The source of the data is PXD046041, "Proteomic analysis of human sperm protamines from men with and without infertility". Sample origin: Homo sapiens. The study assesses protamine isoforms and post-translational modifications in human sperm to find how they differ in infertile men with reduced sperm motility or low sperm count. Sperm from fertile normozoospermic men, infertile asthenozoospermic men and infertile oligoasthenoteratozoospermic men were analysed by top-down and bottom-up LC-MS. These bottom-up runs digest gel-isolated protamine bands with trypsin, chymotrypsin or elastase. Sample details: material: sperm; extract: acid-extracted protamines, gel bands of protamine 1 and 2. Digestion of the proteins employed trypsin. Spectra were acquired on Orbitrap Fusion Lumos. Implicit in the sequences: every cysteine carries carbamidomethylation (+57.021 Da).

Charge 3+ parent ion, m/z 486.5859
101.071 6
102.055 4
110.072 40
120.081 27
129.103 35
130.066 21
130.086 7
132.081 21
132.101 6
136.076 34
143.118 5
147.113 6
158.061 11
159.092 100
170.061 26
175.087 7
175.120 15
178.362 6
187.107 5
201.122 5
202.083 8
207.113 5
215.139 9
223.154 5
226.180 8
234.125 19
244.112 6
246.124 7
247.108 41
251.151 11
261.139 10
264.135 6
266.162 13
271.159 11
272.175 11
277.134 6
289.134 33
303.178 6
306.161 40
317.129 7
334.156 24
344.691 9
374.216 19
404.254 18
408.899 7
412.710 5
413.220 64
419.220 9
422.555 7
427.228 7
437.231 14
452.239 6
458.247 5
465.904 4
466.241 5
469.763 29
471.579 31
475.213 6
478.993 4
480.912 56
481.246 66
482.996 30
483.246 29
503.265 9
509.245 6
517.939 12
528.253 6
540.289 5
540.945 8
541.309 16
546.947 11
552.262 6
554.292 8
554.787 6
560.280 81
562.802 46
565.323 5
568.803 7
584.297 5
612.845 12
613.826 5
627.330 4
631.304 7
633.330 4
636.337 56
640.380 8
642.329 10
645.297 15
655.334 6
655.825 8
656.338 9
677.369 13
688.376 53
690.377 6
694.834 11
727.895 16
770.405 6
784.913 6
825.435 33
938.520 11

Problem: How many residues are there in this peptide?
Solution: It contains 11 residues.

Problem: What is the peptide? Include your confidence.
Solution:
#1 WFWLHKGEAQR (confidence 99%)

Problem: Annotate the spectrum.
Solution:
- 175.120: y1 +R
- 303.178: y2 +Q
- 374.216: y3 +A
- 560.280: y5 +GE
- 688.376: y6 +K
- 344.691: y6^2
- 825.435: y7 +H
- 413.220: y7^2
- 938.520: y8 +L
- 469.763: y8^2
- 562.802: y9^2 +W
- 636.337: y10^2 +F
- 334.156: b2 +WF
- 554.292: y9-NH3^2
- 627.330: y10-H2O^2
- 306.161: a2
- 480.912: p-NH3^3
- 223.154: int(LH-CO)
- 251.151: int(LH)
- 266.162: int(HK)
- 437.231: int(WLH)
- 565.323: int(WLHK)
- 584.297: int(FWLH)
- 101.071: immonium Q
- 102.055: immonium E
- 110.072: immonium H
- 120.081: immonium F
- 159.092: immonium W
- 481.246: p-NH3^3 13C

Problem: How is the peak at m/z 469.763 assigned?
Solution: m/z 469.763, ion y8^2, the last 8 residues (LHKGEAQR), charge 2+.

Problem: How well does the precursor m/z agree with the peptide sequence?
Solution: That is an error of -0.4 ppm, since the calculated m/z is 486.5861.

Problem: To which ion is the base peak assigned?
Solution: The ion observed at m/z 159.092 is immonium W. It represents the immonium ion of tryptophan.